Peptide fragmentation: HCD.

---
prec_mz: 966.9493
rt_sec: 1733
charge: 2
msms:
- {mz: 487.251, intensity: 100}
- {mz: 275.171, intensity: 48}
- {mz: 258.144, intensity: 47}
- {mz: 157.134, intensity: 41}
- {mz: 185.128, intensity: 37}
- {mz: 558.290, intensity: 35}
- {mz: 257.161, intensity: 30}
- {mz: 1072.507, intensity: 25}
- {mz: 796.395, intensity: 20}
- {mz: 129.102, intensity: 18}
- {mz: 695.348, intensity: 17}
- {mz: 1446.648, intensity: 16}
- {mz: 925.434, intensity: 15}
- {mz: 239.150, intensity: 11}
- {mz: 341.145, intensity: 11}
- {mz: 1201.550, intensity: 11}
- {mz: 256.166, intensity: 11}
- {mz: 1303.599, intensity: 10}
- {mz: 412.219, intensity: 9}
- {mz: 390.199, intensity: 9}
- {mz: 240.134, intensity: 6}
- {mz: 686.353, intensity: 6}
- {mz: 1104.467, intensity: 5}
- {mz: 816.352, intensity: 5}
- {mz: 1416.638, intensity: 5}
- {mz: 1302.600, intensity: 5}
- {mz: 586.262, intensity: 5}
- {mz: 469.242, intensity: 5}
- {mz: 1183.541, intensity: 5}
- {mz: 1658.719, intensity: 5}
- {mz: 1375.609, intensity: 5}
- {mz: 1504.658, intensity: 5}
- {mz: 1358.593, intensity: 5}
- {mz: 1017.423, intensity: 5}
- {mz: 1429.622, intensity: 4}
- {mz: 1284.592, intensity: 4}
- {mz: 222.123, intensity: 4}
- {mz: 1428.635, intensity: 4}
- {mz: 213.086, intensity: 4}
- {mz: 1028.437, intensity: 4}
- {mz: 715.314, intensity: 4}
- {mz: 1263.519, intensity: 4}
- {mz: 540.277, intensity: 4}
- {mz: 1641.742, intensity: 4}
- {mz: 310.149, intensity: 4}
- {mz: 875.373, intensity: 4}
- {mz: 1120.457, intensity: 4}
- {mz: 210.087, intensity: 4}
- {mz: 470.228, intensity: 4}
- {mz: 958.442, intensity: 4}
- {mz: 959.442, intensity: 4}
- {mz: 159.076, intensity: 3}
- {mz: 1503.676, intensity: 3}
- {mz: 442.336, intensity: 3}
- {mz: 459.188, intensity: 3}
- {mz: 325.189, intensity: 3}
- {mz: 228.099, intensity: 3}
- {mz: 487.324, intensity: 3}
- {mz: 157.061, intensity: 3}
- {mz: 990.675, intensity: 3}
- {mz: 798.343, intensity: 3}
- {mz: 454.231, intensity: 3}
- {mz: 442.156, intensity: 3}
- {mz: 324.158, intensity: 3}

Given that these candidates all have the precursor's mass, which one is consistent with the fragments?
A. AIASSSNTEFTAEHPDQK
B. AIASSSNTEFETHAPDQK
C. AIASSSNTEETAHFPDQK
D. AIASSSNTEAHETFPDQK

B. Matched b and y ions per candidate: 13 for A, 17 for B, 12 for C and 12 for D.

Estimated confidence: high, 99%
Peak labels: y1-H2O at 129.102 | a2 at 157.134 | internal-AS at 159.076 | b2 at 185.128 | internal-PD at 213.086 | b3 at 256.166 | y2-H2O at 257.161 | y2-NH3 at 258.144 | y2 at 275.171 | internal-THA at 310.149 | b4-H2O at 325.189 | internal-PDQ at 341.145 | y3 at 390.199 | b5-H2O at 412.219 | y4-H2O at 469.242 | y4-NH3 at 470.228 | y4 at 487.251 | y5-H2O at 540.277 | y5 at 558.290 | y6 at 695.348 | y7 at 796.395 | y8 at 925.434 | precursor-NH3(2+) at 958.442 | y9 at 1072.507 | y10-H2O at 1183.541 | y10 at 1201.550 | y11-H2O at 1284.592 | y11 at 1302.600 | b13-NH3 at 1358.593 | b13 at 1375.609 | y12 at 1416.638 | b14-H2O at 1428.635 | b14-NH3 at 1429.622 | b14 at 1446.648 | y13 at 1503.676 | b16 at 1658.719